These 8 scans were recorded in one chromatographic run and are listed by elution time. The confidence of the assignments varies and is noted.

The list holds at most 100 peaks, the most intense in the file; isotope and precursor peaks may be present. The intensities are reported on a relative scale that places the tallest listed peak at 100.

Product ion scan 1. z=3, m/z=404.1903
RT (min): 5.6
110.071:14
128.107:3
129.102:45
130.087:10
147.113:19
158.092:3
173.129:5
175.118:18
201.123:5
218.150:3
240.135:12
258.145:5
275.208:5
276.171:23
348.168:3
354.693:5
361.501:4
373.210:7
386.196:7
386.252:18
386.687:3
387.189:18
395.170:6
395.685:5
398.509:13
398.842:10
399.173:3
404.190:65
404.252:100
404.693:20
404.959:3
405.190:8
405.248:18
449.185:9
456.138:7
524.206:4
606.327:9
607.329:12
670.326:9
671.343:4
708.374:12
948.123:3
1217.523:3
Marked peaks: none
First choice: none found

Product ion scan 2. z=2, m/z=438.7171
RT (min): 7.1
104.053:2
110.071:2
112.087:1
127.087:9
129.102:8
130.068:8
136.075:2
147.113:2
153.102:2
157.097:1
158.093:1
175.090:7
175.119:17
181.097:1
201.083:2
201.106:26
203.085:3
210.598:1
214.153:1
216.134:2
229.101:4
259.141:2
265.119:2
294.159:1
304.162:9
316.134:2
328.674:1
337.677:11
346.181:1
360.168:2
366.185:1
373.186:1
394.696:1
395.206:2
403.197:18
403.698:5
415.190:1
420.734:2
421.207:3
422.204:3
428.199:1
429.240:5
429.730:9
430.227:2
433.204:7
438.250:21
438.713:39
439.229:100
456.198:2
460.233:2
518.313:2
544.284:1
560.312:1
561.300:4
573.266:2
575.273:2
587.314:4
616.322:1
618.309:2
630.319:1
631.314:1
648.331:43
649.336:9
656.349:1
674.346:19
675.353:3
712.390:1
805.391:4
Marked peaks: y1 at 175.12; y2 at 304.16; y3 at 433.20; b3 at 373.19; b5 at 573.27; y1-NH3 at 158.09; y3-H2O at 415.19; precursor++ at 438.71; imm R-NH3 at 112.09
First choice: FPQAEER
Conf.: 40%
Next best: something else (60%)

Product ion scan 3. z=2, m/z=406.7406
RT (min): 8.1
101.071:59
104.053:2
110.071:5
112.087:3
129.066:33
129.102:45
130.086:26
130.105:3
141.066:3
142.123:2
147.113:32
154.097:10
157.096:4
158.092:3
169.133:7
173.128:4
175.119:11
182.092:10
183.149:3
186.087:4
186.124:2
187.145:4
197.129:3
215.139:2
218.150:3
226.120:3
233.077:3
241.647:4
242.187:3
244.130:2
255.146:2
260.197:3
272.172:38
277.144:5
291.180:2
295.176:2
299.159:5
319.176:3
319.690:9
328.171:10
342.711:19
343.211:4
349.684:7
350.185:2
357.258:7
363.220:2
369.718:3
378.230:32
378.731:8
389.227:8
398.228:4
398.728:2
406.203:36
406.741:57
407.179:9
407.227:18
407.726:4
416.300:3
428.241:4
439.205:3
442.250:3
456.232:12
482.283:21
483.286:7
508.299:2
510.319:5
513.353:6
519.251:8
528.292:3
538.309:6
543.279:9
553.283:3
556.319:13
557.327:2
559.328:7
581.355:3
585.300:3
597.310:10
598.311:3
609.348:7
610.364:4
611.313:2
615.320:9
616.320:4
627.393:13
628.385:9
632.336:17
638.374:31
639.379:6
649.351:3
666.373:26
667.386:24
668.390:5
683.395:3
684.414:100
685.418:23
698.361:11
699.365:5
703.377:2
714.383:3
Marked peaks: none
First choice: unknown

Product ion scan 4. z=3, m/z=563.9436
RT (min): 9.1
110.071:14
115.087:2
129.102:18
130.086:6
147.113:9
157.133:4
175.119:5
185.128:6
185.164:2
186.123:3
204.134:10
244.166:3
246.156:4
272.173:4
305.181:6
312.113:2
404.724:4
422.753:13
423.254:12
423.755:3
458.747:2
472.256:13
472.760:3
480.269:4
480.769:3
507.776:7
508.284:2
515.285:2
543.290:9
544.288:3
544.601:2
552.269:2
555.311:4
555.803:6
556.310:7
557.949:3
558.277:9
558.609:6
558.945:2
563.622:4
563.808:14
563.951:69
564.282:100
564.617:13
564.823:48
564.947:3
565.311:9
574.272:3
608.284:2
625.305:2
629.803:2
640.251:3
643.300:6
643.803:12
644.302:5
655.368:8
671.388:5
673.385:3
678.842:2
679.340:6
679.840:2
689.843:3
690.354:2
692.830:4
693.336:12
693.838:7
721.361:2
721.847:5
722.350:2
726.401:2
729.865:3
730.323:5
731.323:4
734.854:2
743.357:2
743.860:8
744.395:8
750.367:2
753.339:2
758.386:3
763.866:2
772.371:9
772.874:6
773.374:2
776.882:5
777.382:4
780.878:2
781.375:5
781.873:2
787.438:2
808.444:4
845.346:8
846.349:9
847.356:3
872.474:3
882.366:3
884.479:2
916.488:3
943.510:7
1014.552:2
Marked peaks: y1 at 147.11; y2 at 204.13; y3 at 305.18; y9++ at 422.75; y10++ at 480.27; b8 at 846.35; b12++ at 608.28; b13++ at 643.80; b14++ at 693.34; b15++ at 743.86; b16++ at 772.37; y1-H2O at 129.10; y1-NH3 at 130.09; y2-H2O at 186.12; b15-H2O++ at 734.85; b16-NH3++ at 763.87; precursor-H2O+++ at 557.95; precursor-NH3+++ at 558.28; precursor+++ at 563.95; y9++ isotope at 423.25; y9++ 2nd isotope at 423.76; y10++ isotope at 480.77; precursor-NH3+++ isotope at 558.61; precursor-NH3+++ 2nd isotope at 558.95; precursor+++ isotope at 564.28; precursor+++ 2nd isotope at 564.62; precursor+++ 3rd isotope at 564.95; b13++ isotope at 644.30; b14++ isotope at 693.84; b16++ isotope at 772.87; b16++ 2nd isotope at 773.37; b8 isotope at 847.36
First choice: [Acetyl]-AAKEACDDGRGVAVTGK
Conf.: 55%
Next best: AAK[Acetyl]EACDDGRGVAVTGK (5%); something else (40%)
The fragments leave the site open.

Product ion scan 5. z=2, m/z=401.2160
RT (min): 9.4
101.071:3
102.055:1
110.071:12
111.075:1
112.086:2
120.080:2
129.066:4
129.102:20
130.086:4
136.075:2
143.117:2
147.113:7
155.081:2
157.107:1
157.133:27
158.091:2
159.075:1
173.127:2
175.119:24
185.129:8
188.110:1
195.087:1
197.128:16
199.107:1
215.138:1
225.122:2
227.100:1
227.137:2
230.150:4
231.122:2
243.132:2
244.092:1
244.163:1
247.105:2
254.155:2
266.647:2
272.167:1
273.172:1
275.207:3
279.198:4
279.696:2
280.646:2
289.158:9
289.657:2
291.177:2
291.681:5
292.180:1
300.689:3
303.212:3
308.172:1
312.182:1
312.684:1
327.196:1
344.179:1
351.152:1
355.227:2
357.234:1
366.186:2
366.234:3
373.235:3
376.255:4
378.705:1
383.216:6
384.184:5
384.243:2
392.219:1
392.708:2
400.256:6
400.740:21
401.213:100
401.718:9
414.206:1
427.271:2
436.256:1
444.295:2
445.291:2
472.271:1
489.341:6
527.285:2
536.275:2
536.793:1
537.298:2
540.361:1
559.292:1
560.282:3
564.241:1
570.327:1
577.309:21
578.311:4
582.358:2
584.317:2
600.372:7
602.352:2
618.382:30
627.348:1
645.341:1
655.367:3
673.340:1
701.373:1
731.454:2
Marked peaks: none
First choice: no reliable match

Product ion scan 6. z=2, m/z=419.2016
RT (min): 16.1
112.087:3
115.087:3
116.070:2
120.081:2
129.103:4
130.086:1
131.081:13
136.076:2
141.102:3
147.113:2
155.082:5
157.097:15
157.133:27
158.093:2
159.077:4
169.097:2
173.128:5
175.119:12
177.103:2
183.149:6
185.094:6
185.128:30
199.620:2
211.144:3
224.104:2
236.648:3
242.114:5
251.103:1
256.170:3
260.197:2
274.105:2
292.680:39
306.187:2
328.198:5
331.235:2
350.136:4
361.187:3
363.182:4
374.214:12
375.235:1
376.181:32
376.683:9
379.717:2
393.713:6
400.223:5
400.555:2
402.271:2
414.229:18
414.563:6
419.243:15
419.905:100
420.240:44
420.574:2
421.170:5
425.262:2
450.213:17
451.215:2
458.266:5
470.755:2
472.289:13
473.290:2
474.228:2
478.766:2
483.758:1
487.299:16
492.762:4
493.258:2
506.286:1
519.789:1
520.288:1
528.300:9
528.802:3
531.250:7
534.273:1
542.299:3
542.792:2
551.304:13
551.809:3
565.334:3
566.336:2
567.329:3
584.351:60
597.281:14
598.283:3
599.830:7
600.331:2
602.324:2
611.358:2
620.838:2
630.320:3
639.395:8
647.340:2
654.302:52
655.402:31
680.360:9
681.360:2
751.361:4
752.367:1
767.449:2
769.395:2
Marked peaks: none
First choice: no peptide assigned
Part of the spectrum fits: SPGFSGMR, charge 2, m/z 419.70; its peaks: y1 at 175.12; b2 at 185.09; b3 at 242.11; y3 at 363.18; y4 at 450.21; y5 at 597.28; y6 at 654.30

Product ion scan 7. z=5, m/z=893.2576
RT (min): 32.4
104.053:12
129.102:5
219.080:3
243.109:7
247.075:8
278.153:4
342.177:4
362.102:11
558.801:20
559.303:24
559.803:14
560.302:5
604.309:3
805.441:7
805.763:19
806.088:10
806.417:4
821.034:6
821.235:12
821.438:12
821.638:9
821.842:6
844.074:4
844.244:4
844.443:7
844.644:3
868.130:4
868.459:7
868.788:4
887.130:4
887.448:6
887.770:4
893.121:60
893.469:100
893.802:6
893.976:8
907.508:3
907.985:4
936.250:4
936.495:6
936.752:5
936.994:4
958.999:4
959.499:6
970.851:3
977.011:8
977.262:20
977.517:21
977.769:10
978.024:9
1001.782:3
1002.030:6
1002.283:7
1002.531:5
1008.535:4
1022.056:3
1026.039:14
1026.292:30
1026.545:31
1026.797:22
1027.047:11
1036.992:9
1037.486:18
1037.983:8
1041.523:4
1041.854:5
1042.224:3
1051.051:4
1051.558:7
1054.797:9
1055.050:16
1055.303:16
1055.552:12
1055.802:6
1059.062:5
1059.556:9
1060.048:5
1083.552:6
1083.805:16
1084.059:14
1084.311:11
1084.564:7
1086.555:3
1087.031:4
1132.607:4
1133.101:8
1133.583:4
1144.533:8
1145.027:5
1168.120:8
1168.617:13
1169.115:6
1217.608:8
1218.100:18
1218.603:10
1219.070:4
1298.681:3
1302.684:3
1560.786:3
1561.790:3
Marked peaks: none
First choice: not identified

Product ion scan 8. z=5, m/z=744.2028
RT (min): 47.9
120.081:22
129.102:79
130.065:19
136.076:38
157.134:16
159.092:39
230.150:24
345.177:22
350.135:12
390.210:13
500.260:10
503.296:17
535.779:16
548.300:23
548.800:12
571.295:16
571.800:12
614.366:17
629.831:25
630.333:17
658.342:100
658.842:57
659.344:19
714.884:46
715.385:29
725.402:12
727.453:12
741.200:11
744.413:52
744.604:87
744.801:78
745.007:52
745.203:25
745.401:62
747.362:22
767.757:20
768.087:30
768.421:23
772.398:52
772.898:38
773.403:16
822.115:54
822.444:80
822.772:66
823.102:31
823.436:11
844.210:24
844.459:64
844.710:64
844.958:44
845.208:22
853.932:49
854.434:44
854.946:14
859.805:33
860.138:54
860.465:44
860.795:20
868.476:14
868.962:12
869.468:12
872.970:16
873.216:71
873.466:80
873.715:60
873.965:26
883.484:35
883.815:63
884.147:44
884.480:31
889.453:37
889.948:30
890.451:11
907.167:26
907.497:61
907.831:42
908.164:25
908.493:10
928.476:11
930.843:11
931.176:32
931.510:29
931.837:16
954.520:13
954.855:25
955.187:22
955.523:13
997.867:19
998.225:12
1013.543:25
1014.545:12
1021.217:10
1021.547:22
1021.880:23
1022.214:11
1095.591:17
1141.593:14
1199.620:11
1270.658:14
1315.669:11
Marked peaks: none
First choice: no reliable match
Part of the spectrum fits: KSVWILGGDGWAYDIGYGGLDHILASGR, charge 4, m/z 744.88; its peaks: y4 at 390.21; y5 at 503.30; b5 at 614.37; b6 at 727.45; b10 at 1013.54; y11 at 1095.59; b11 at 1199.62; b12 at 1270.66; y13 at 1315.67

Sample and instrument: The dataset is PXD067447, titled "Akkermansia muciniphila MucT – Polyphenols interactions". The sample was obtained from Akkermansia muciniphila ATCC BAA-835. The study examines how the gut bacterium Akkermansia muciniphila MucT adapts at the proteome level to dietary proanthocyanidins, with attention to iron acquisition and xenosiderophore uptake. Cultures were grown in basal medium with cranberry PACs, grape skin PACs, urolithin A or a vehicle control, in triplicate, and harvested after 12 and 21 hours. Protease used: trypsin. Instrument = Orbitrap Exploris 480; fragmentation = HCD.